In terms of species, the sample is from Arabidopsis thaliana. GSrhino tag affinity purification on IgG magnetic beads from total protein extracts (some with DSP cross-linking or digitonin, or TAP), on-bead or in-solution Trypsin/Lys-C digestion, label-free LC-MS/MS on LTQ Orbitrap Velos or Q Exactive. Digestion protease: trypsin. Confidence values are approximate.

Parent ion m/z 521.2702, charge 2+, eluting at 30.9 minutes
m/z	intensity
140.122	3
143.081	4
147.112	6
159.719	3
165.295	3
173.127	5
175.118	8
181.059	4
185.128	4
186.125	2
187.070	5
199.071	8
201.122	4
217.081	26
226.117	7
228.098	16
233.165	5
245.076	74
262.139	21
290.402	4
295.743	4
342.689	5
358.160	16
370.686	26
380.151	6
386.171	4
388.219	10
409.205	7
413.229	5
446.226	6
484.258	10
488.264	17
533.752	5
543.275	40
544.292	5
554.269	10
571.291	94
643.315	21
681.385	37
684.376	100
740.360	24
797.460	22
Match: DEIISAHTR
Match probability: 99%
Lower-ranked matches: none in contention
Modifications: none | Elemental formula: C43H72N14O16 | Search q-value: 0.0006 | Order taken from the database: D1-E2, H7-T8
Peak identities:
int IS-CO: 173.127
y1+: 175.118
int IS: 201.122
a2+: 217.081
b2+: 245.076
y6++: 342.689
b3+: 358.160
y3+: 413.229
y4+: 484.258
y5-NH3+: 554.269
y5+: 571.291
y6+: 684.376
y7+: 797.460